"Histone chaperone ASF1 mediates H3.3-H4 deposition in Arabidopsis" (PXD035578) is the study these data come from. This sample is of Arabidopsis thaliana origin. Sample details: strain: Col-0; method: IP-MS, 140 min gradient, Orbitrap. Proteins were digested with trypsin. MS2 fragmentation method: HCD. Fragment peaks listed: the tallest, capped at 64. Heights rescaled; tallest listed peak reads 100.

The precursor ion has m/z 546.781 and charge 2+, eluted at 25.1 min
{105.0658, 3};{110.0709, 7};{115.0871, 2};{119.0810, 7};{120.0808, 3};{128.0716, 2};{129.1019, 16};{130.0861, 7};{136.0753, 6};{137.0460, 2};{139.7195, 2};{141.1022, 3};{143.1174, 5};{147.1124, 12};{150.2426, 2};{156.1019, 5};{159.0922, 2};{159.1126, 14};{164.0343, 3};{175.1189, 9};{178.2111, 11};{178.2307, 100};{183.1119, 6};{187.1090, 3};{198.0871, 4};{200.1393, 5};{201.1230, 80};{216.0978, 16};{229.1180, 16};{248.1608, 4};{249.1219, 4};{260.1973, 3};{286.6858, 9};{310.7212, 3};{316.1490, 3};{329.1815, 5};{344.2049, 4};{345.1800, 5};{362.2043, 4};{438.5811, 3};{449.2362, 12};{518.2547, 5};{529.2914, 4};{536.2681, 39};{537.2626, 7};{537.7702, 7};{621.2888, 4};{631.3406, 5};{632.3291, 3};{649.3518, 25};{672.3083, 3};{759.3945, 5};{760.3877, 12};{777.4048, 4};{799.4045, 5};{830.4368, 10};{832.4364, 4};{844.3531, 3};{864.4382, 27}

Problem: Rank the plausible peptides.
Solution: DISQISSNTK, probability 0.99

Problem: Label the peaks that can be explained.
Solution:
129.1019 y1-H2O
130.0861 y1-NH3
147.1124 y1
198.0871 internal SQ-H2O
201.1230 a2
216.0978 internal SQ
229.1180 b2
248.1608 y2
316.1490 b3
329.1815 internal ISQ
345.1800 y3-NH3
362.2043 y3
449.2362 y4
518.2547 y5-H2O
536.2681 y5
537.7702 p-H2O^2+
631.3406 y6-H2O
632.3291 y6-NH3
649.3518 y6
759.3945 y7-H2O
760.3877 y7-NH3
777.4048 y7
864.4382 y8

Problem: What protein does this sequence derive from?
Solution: Peptidyl-prolyl cis-trans isomerase FKBP53 (FKBP53, Q93ZG9), residues 298 to 307 (other genes whose proteins hold it: 2).